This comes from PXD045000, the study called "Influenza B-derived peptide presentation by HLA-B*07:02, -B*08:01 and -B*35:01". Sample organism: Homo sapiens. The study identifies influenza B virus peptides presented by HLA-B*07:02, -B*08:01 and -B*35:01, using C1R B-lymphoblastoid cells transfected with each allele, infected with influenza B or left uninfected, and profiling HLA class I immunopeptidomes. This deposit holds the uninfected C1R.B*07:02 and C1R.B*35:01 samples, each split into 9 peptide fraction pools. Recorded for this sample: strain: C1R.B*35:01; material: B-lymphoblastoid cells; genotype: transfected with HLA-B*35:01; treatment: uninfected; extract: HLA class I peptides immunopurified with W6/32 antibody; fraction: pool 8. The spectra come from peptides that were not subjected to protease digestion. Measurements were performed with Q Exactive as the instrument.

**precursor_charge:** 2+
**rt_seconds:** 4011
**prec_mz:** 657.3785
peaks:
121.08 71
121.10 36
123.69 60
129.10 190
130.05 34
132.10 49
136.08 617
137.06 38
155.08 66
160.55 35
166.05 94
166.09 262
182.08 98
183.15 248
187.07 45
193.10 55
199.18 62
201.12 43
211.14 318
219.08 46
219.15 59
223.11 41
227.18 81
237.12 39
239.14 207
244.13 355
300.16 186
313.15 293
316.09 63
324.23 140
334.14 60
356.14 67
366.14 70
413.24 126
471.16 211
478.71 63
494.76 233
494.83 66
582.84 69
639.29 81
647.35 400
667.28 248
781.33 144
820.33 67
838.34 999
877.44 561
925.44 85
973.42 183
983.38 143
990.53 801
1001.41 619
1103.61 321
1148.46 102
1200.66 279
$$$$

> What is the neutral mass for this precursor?
Evaluating 2 × (m/z − 1.00728) gives 1312.742 Da.

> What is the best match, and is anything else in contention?
IPILTEPRDLF (0.99)

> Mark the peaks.
- y1, 166.09
- a2, 183.15
- b2, 211.14
- b3, 324.23
- y5, 647.35
- y7, 877.44
- y8, 990.53
- y9, 1103.61
- y10, 1200.66

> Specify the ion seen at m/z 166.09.
The m/z 166.09 peak is y1, meaning the last residue (F), charge 1+.